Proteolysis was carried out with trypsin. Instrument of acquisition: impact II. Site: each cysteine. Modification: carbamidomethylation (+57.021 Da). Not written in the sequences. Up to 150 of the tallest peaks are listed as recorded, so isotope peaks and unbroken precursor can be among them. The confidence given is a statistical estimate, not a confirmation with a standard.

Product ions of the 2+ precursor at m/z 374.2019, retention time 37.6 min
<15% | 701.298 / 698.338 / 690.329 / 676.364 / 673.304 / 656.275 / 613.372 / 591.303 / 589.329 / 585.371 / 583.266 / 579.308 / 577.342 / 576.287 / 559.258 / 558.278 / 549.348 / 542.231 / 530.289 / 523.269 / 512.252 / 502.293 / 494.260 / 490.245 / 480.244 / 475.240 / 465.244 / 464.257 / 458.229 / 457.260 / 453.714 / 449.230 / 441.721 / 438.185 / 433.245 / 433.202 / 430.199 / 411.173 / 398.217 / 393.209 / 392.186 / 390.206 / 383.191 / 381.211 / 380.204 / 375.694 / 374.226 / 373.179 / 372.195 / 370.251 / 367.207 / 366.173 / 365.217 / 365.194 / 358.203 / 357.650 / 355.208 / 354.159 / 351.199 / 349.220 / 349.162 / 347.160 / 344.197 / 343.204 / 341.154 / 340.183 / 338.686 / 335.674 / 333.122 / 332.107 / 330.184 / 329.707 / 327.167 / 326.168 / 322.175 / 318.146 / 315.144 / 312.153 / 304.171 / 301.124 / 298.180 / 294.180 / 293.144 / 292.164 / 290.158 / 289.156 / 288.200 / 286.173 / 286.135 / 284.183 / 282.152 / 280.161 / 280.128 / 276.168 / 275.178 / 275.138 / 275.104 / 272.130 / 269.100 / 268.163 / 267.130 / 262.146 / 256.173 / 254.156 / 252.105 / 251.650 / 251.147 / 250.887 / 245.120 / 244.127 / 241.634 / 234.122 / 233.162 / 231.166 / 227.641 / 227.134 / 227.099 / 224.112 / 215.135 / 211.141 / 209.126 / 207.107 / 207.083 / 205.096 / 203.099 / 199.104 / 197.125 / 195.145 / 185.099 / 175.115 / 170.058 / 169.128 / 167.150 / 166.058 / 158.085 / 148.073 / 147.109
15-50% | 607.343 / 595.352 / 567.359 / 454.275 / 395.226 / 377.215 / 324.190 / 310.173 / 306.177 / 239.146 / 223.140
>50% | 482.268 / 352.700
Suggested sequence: APVDAFK 90%
Modified residues: none; Precursor mass error: -9.4 ppm; Matched intensity: 4%
Matched peaks: {"268.163": "b3", "276.168": "y2-H2O", "294.180": "y2", "338.686": "y6 2+", "365.217": "y3", "383.191": "b4", "480.244": "y4", "579.308": "y5", "676.364": "y6"}